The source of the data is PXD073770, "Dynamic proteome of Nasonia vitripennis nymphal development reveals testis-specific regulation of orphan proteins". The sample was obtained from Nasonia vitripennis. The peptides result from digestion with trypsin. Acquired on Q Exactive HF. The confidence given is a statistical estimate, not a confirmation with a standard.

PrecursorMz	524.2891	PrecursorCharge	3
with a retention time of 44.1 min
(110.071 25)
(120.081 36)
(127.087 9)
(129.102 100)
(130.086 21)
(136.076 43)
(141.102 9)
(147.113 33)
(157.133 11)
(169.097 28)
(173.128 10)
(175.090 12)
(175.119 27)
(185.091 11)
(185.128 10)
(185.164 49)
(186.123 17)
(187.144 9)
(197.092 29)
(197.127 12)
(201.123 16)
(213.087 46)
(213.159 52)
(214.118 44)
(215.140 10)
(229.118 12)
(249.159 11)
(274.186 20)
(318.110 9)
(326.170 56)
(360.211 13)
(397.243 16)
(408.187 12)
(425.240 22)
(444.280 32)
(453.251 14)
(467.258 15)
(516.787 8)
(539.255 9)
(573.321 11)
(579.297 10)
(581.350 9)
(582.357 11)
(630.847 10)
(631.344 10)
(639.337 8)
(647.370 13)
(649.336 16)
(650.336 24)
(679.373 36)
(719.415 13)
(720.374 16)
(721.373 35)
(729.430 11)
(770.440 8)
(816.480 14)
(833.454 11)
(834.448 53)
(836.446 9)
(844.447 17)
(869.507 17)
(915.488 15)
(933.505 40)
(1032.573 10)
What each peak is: 129.10 is y1-H2O, 130.09 is y1-NH3, 147.11 is y1, 186.12 is a2, 197.09 is b2-NH3, 214.12 is b2, 326.17 is int. PDL, 360.21 is y6²⁺, 408.19 is b4-H2O, 425.24 is int. PDLV, 444.28 is y4, 453.25 is y12³⁺, 467.26 is y8²⁺, 516.79 is y9²⁺, 630.85 is y11²⁺, 631.34 is y11²⁺ M+1, 639.34 is int. PDLVVD, 647.37 is y12-CH4SO²⁺, 679.37 is y12²⁺, 719.42 is y6, 770.44 is y7-CH4SO, 834.45 is y7, 869.51 is y8-CH4SO, 915.49 is y8-H2O, 933.51 is y8, 1032.57 is y9
Match: VNPDLVVDM[Oxidation]KPSLK
Estimated confidence: almost certain, 99%
Modified residues: oxidation on M9
Error: +1.2 ppm
Matched intensity: 48%
Neutral mass: 1569.845 Da
Residues the ladder does not order: V1-N2, D4-L5, M9-K10, P11-L13